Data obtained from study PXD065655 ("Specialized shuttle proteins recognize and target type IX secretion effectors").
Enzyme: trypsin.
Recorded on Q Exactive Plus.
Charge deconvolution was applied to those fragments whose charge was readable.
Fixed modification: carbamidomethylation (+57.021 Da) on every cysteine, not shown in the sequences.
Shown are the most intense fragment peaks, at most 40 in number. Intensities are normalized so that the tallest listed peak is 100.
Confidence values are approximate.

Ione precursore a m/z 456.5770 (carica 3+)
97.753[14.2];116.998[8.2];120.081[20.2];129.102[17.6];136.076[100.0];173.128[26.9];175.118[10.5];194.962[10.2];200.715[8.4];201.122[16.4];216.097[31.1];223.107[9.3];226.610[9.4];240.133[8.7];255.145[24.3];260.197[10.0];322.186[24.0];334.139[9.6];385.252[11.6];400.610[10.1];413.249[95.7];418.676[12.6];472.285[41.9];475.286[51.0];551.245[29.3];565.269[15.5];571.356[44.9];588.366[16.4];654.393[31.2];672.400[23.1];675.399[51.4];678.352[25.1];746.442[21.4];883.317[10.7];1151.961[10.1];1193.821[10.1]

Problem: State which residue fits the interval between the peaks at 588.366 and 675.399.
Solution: Gap 87.033: serine (S), residue mass 87.032.

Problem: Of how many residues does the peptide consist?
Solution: The peptide is 13 residues long.

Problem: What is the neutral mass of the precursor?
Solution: 1366.709 Da [(m/z − 1.00728) × 3].

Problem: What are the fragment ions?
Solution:
- 260.197: y2
- 475.286: y4
- 588.366: y5
- 675.399: y6
- 746.442: y7
- 551.245: b5
- 129.102: y1-H2O
- 571.356: y5-NH3
- 334.139: b3-H2O
- 223.107: a2
- 136.076: Imm-Y

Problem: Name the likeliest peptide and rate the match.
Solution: YSTQAAASITNIK
Confidence: confident, 99%
Other contenders: none in contention

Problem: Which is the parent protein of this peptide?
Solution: Tetratricopeptide repeat-containing protein (SAMN05444388_105333, A0A1M5PDG3), residues 106 to 118.

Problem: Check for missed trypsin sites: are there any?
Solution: Missed sites: 0.